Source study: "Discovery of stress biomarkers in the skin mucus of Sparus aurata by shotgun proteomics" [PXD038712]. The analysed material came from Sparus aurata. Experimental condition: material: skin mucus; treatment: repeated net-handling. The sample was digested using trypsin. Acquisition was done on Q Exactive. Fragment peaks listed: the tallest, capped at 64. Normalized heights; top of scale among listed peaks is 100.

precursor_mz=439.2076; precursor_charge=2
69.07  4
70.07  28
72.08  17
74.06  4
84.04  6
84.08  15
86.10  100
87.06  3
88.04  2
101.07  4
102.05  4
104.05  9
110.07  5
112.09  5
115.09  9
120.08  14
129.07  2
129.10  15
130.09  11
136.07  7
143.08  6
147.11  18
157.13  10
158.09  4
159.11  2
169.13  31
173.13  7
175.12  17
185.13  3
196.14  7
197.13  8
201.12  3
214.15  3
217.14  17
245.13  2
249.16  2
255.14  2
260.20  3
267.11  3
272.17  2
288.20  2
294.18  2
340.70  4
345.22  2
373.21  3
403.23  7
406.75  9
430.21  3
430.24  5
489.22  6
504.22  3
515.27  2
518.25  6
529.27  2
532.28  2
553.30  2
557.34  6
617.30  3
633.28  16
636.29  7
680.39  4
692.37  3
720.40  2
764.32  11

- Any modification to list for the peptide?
  No, none to report.

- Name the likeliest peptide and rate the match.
  - IMDDLDR 0.99

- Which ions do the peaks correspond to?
  y1 (175.12); y3 (403.23); y4 (518.25); y5 (633.28); y6 (764.32); b2 (245.13); y1-NH3 (158.09); a2 (217.14); immonium L/I (86.10); immonium D (88.04); immonium M (104.05); immonium R-NH3 (112.09)

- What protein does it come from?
  Alanine--tRNA ligase (AARS, A0A671VHR4), residues 833 to 839.

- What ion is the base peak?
  The peak at m/z 86.10 is the ion immonium L/I, which here means the immonium ion of leucine or isoleucine.

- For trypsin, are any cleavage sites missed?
  None present.

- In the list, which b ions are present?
  b2.